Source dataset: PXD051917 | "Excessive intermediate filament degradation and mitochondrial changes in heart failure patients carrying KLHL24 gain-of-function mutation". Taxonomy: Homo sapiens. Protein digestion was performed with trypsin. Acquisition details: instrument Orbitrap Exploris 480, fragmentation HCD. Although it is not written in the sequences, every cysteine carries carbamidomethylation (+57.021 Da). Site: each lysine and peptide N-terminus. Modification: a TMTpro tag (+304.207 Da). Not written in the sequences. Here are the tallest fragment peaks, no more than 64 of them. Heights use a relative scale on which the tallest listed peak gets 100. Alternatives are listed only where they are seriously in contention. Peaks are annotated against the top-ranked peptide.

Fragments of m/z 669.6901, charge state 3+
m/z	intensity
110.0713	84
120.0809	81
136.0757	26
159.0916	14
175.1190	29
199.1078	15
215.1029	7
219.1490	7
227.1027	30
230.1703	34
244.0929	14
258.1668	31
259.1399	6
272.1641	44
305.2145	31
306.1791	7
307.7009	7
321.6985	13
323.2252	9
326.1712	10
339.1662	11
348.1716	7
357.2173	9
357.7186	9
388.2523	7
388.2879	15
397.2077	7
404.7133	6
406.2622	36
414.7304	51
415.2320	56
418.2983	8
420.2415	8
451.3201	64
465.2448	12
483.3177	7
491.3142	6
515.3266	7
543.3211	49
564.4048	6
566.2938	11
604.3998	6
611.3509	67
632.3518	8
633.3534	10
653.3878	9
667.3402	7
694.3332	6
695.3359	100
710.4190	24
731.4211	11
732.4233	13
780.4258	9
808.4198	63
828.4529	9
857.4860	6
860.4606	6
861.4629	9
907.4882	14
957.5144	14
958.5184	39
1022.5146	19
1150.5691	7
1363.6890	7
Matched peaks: 451.3201 = y1+; 611.3509 = y2+; 306.1791 = y2++; 710.4190 = y3+; 857.4860 = y4+; 465.2448 = b1+; 566.2938 = b2+; 695.3359 = b3+; 808.4198 = b4+; 907.4882 = b5+; 1022.5146 = b6+; 1150.5691 = b7+; 667.3402 = a3+; 780.4258 = a4+; 120.0809 = imm. F; 305.2145 = tag ion
ID: CTEIVDQFVCK [high]
Modified residues: only the fixed ones
Chemical formula: C75[13C]14H145N17[15N]4O26S2
Calculated mass: 2006.0462 Da
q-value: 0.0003
Protein: Protein Wnt-5a (WNT5A, P41221)
Neutral mass: 2006.048 Da
Residues whose order the peaks leave open: none
Probably co-isolated: THVADFAPEVAWVTR [z=3] - 175.1190 = y1+; 543.3211 = b2+; 632.3518 = y5+; 731.4211 = y6+; 828.4529 = b5+; 860.4606 = y7+; 957.5144 = y8+